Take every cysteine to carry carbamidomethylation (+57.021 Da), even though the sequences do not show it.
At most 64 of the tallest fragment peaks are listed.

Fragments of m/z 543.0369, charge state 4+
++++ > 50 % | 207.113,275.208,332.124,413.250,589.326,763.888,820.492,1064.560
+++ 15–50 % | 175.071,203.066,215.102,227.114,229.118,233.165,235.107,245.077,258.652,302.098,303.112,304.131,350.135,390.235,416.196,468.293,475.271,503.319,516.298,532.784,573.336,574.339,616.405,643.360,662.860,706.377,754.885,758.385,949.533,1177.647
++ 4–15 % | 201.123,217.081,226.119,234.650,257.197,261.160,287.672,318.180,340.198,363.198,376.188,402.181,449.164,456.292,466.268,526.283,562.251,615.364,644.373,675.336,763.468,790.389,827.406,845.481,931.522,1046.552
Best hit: KLGGGMVDSFLDEGFLLDKK - 99%
Modified residues: none | Formula: C98H157N23O30S | Theoretical neutral mass: 2168.1187 Da | Precursor mass error: -0.1 ppm | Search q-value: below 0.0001 | Precursor neutral mass: 2168.118 Da | Residues the ladder does not order: K1-G5, M6-V7
Peak assignments: internal DS-CO at 175.071, internal LD-CO at 201.123, internal DS at 203.066, internal SF-CO at 207.113, internal VD at 215.102, internal DE-CO at 217.081, internal LD at 229.118, internal FL-CO at 233.165, internal SF at 235.107, internal DE at 245.077, y(2)-H2O at 257.197, internal FL at 261.160, y(2) at 275.208, internal DEG at 302.098, internal GGGM at 303.112, internal GFL at 318.180, internal DSF-H2O at 332.124, internal DSF at 350.135, internal FLD at 376.188, y(3) at 390.235, b(5) at 413.250, internal DEGF at 449.164, y(8)-H2O++ at 466.268, y(8)++ at 475.271, y(4) at 503.319, b(6)-H2O at 526.283, y(9)++ at 532.784, y(10)++ at 589.326, a(7) at 615.364, y(5) at 616.405, b(7) at 643.360, y(11)++ at 662.860, y(12)++ at 706.377, y(13)-H2O++ at 754.885, b(8) at 758.385, y(6) at 763.468, y(13)++ at 763.888, y(7) at 820.492, b(9)-H2O at 827.406, y(8)-H2O at 931.522, y(8) at 949.533, y(9)-H2O at 1046.552, y(9) at 1064.560, y(10) at 1177.647

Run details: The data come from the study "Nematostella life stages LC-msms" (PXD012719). Sampled organism(s): Nematostella vectensis. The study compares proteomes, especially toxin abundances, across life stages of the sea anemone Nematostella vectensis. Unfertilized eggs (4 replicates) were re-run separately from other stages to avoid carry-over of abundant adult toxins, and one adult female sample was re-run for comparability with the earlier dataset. Proteins were digested with trypsin. The measurements used Q Exactive as the mass spectrometer and HCD for fragmentation.